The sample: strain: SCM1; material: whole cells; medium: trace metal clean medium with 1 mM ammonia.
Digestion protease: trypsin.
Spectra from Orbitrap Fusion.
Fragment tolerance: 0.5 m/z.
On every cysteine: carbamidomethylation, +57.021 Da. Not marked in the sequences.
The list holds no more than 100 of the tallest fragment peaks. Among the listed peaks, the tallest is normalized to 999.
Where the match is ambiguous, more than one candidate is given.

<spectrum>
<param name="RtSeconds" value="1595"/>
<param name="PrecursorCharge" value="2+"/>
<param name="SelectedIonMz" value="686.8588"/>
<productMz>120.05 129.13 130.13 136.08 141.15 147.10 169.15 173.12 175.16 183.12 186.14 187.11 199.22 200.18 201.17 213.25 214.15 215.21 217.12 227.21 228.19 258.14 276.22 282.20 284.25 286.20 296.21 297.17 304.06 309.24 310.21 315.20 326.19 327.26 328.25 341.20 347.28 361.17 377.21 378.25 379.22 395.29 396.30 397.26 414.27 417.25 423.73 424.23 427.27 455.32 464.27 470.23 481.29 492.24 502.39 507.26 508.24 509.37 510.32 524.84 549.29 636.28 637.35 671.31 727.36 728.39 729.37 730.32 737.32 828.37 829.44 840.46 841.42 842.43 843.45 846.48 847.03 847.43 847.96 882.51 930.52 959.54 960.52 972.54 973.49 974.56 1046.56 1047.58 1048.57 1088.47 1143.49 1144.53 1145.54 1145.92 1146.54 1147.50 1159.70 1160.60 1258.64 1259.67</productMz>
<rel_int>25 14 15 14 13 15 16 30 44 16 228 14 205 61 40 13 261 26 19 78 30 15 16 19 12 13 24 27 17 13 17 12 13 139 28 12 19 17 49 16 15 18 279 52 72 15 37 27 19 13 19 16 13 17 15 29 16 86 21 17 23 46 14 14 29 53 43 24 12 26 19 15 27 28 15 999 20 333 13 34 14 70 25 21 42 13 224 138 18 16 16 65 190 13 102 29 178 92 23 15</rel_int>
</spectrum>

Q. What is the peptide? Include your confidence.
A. NVLSIPISGDSDR
Certainty: almost certain, 99%
Also possible: n/a

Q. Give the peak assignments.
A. y1 at 175.16 | a2 at 186.14 | b2 at 214.15 | b3 at 327.26 | y3 at 377.21 | y3 iso1 at 378.25 | b4-H2O at 396.30 | b4 at 414.27 | y8++ at 423.73 | b5-H2O at 509.37 | y5 at 549.29 | y6 at 636.28 | y6 iso1 at 637.35 | y8-H2O at 828.37 | y8 at 846.48 | y9 at 959.54 | y9 iso1 at 960.52 | y10 at 1046.56 | y10 iso1 at 1047.58 | y11 at 1159.70 | y11 iso1 at 1160.60 | y12 at 1258.64 | y12 iso1 at 1259.67

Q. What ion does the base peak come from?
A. Peak at m/z 846.48, assigned y8: the last 8 residues (PISGDSDR), charge 1+.

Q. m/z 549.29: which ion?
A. The identity of the m/z 549.29 peak is y5: the last 5 residues (GDSDR), charge 1+.

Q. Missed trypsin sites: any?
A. None.